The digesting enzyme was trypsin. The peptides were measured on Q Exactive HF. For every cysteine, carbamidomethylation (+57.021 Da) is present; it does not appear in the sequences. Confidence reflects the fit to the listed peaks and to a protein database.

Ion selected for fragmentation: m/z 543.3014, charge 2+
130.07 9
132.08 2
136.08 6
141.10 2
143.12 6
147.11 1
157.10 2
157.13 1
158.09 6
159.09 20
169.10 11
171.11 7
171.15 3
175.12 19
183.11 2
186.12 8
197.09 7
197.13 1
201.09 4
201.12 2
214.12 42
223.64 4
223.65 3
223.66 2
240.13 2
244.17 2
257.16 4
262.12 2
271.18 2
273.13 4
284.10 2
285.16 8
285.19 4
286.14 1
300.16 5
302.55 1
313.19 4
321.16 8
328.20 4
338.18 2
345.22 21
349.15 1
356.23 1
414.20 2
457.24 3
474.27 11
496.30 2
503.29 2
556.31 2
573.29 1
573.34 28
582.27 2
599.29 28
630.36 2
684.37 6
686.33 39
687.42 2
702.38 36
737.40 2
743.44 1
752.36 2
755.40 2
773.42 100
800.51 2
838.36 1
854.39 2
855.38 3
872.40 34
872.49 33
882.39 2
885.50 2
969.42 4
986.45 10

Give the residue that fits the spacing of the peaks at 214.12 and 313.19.
The step is 99.07; valine (V) has residue mass 99.07 and matches it.

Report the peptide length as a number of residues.
Residues: 11.

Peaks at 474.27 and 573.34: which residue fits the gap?
Taking the difference yields 99.07, in agreement with valine (V), residue mass 99.07.

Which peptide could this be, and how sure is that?
GGVVAEVEGLR (0.99)

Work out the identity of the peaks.
| m/z | ion |
|---|---|
| 773.42 | y7 |
| 214.12 | b3 |
| 702.38 | y6 |
| 872.49 | y8 |
| 573.34 | y5 |
| 345.22 | y3 |
| 175.12 | y1 |
| 474.27 | y4 |
| 186.12 | a3 |
| 171.11 | VA internal |
| 143.12 | VA-CO internal |
| 158.09 | y1-NH3 |
| 684.37 | y6-H2O |
| 300.16 | VAE internal |
| 201.09 | AE internal |
| 285.19 | a4 |
| 328.20 | y3-NH3 |
| 313.19 | b4 |
| 457.24 | y4-NH3 |
| 755.40 | y7-H2O |
| 556.31 | y5-NH3 |
| 271.18 | y2-NH3 |
| 157.10 | GV internal |
| 286.14 | VEG internal |

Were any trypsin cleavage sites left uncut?
Missed cleavages: none.

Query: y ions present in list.
y1, y3, y4, y5, y6, y7 and y8.

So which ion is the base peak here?
The annotation at m/z 773.42 is y7, which stands for the last 7 residues (AEVEGLR), charge 1+.